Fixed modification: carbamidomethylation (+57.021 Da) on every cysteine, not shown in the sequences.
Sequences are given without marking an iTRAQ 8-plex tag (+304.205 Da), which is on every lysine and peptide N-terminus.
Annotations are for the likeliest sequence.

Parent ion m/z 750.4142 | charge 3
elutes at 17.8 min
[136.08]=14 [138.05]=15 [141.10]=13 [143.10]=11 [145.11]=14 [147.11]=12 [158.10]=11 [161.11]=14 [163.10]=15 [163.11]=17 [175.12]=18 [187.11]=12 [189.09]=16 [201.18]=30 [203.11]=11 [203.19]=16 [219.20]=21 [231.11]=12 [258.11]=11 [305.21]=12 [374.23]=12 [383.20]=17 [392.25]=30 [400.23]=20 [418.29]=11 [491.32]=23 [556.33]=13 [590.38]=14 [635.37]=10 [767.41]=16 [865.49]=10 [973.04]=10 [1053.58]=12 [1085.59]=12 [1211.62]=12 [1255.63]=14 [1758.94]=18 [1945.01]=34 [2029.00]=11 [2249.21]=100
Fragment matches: 175.12 -> y1 | 400.23 -> y3 | 556.33 -> y4 | 1085.59 -> y9 | 1758.94 -> y16 | 392.25 -> b1 | 491.32 -> b2 | 590.38 -> b3 | 865.49 -> b6 | 383.20 -> y3-17 | 767.41 -> y6-17 | 305.21 -> intact tag
Putative peptide: SVVSTSIGETSLVERPQR
Estimated confidence: highly likely
Chemical formula: C88[13C]7H165N28[15N]O33; Calculated monoisotopic mass: 2248.2330 Da; Mass error: -5.4 ppm; Bond coverage: 8 of 17; Order not fixed by the main ion series: S4-S6, I7-E9, T10-E14, P16-Q17

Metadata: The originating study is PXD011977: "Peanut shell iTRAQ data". Source species: Arachis hypogaea. Sample details: run type: fraction series; material: shell; extract: high-pH reversed-phase peptide fraction; itraq channels: mixed treatment conditions. The digestion used trypsin. Acquisition was done on TripleTOF 5600.